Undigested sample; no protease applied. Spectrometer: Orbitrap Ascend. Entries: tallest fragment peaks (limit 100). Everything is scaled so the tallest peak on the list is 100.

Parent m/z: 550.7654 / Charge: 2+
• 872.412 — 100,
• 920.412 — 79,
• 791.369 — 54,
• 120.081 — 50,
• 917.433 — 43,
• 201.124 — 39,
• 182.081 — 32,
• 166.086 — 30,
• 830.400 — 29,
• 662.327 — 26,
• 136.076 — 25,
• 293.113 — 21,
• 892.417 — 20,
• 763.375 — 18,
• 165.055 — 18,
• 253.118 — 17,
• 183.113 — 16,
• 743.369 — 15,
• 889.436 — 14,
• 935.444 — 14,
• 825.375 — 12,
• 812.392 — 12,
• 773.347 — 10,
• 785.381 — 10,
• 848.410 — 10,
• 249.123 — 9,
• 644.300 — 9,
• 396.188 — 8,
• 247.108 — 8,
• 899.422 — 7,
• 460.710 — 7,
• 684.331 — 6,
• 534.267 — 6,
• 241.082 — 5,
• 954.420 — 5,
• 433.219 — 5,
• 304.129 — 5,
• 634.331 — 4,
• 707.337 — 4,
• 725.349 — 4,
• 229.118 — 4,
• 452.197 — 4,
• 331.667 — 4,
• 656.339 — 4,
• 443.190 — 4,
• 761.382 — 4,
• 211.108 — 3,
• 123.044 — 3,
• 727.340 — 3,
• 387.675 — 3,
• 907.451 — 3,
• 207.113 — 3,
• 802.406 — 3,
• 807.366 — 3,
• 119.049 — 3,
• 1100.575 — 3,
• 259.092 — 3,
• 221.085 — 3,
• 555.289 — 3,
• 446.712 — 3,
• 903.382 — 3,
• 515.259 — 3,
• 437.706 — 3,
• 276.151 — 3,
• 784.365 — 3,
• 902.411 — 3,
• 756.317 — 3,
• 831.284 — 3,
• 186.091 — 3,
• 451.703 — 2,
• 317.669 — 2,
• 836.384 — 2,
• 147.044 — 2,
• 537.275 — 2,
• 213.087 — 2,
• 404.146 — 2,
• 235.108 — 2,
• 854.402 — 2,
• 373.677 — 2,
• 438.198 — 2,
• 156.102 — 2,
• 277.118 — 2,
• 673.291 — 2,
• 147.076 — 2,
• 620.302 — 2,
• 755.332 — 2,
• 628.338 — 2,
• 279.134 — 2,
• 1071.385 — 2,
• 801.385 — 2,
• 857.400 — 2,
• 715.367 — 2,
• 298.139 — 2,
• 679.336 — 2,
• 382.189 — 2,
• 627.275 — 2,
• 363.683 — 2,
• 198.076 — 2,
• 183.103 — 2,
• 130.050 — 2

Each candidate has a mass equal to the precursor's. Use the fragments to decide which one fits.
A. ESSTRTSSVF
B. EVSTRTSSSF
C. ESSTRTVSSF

B fits best.

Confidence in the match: 0.99
Labelled peaks: 120.081 [imm F], 166.086 [y1], 201.124 [a2], 211.108 [b2-H2O], 229.118 [b2], 235.108 [y2-H2O], 253.118 [y2], 298.139 [b3-H2O], 555.289 [b5-H2O], 656.339 [b6-H2O], 684.331 [y6], 743.369 [b7-H2O], 761.382 [b7], 785.381 [y7], 830.400 [b8-H2O], 848.410 [b8], 854.402 [y8-H2O], 872.412 [y8], 907.451 [a9], 917.433 [b9-H2O], 935.444 [b9]
Further peaks fit a co-eluting peptide: FERTQEEY, 2+, precursor 551.25. Ions: 182.081 [y1], 277.118 [b2], 433.219 [b3], 534.267 [b4], 662.327 [b5], 791.369 [b6], 825.375 [y6], 920.412 [b7], 954.420 [y7]